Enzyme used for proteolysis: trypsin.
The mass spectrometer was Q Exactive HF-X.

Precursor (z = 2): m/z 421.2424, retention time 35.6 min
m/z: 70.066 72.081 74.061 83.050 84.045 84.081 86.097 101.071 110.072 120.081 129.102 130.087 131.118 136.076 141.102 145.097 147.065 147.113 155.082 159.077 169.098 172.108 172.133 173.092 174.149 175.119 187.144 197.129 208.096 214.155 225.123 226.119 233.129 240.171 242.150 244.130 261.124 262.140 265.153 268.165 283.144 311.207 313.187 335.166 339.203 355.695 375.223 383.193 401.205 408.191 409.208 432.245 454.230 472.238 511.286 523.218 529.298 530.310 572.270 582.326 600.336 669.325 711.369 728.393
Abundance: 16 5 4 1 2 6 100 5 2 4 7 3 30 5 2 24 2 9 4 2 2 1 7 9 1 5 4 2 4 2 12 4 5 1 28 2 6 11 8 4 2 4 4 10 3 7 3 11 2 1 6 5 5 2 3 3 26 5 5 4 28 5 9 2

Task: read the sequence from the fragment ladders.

Precursor at m/z 421.2424 and 2+, hence neutral mass 840.470 Da.

y fragments, read from the C-terminus, starting with one water and one proton (19.018):
y1 147.113: +128.095 = K
y2 262.140: +115.027 = maybe D
y3 375.223: +113.083 = L/I
y4 432.245: +57.022 = G
y5 529.298: +97.053 = P
y6 600.336: +71.038 = A
y7 728.393: +128.057 = Q
Whole peptide (MH+) minus the last y ion: 113.08 = L/I

b series (read from the N-terminus; start 1.007, a proton):
b2 242.150: +241.143 = a gap that could be L/I + Q
b3 313.187: +71.037 = A

From these steps alone: LQAPGL[115.027 Da]K. I and L are not distinguished.

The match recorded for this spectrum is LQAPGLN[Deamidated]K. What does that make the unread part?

115.027 Da is N[Deamidated], whose residues add up to 115.027.
The peptide's calculated mass is 840.471 Da.

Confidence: 0.99
Labelled peaks: 147.11 -> y1; 262.14 -> y2; 375.22 -> y3; 432.25 -> y4; 529.30 -> y5; 265.15 -> y5++; 600.34 -> y6; 728.39 -> y7; 242.15 -> b2; 313.19 -> b3; 129.10 -> y1-H2O; 130.09 -> y1-NH3; 244.13 -> y2-H2O; 711.37 -> y7-NH3; 225.12 -> b2-NH3; 214.16 -> a2; 141.10 -> internal AP-CO; 155.08 -> internal PG; 169.10 -> internal AP; 226.12 -> internal APG; 268.17 -> internal PGL; 339.20 -> internal APGL; 383.19 -> internal PGLN[Deamidated]; 70.07 -> imm(P); 84.05 -> imm(Q-NH3); 84.08 -> imm(K-NH3); 86.10 -> imm(L/I); 101.07 -> imm(Q)